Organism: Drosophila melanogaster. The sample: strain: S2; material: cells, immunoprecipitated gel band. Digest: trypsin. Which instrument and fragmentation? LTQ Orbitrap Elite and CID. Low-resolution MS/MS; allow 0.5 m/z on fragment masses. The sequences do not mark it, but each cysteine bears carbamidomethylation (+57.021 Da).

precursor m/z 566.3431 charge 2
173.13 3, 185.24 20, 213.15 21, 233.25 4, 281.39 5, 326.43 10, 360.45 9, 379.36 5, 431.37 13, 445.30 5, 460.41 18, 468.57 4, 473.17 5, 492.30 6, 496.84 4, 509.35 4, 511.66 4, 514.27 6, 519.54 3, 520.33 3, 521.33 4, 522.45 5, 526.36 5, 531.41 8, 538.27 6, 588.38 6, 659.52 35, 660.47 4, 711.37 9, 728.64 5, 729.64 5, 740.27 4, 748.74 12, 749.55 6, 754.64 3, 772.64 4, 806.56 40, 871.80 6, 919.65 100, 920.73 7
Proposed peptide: IVLFDIAVNK (firm)
Formula: C54H90N12O14 | Calculated mass: 1130.6699 Da | Bond coverage: 7 of 9 | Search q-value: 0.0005 | Source protein: Uncharacterized protein CG7065 (CG7065, Q7YZA2) | Organism: Drosophila melanogaster | Measured neutral mass: 1130.672 Da
Explained peaks: a2 = 185.24, b2 = 213.15, b3 = 326.43, y3 = 360.45, y4 = 431.37, a4 = 445.30, y8++ = 460.41, b5 = 588.38, y6 = 659.52, y6 isotope = 660.47, b7-H2O = 754.64, b7 = 772.64, y7 = 806.56, b8 = 871.80, y8 = 919.65, y8 isotope = 920.73